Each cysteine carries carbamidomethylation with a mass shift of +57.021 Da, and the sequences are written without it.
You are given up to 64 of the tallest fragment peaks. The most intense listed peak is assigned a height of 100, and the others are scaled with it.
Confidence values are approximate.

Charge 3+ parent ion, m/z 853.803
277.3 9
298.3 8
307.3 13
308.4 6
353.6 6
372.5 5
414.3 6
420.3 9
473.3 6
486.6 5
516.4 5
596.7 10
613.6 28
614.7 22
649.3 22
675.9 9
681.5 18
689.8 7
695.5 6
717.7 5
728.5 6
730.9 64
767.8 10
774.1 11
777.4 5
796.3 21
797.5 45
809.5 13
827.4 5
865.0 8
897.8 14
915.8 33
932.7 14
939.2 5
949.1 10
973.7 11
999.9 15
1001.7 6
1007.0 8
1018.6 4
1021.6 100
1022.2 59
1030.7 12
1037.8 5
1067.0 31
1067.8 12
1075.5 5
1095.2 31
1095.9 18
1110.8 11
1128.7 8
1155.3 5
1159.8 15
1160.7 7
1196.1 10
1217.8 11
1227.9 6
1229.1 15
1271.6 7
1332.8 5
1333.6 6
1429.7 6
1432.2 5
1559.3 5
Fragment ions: y5 at 613.6 | y5++ at 307.3 | y6 +D at 728.5 | y7 +V at 827.4 | y7++ at 414.3 | y10 +DSV at 1128.7 | y11 +V at 1227.9 | y15++ at 865.0 | y16++ +T at 915.8 | y17+++ +D at 649.3 | y18++ +P at 1021.6 | y18+++ at 681.5 | y19++ +F at 1095.2 | y20++ +E at 1159.8 | y21+++ +A at 797.5 | b12 at 1332.8 | b14++ +VD at 774.1 | y7-H2O at 809.5
Peptide call: VAAEFPDTKFIIVDSVVDKPNVR
Posterior probability: 0.99
Alternative assignments: n/a
Modified residues: none
Molecular formula: C117H187N29O35
Theoretical neutral mass: 2558.3744 Da
Intensity explained: 41%
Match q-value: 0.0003
Precursor neutral mass: 2558.387 Da

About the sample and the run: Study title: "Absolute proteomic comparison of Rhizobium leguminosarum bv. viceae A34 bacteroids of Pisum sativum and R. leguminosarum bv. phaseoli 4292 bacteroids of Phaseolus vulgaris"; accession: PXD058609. Conditions of this sample: material: root nodule bacteroids. The protein sample was treated with trypsin for digestion. Fragmentation by CID; spectra measured on LTQ Orbitrap. Fragment tolerance: 0.5 m/z.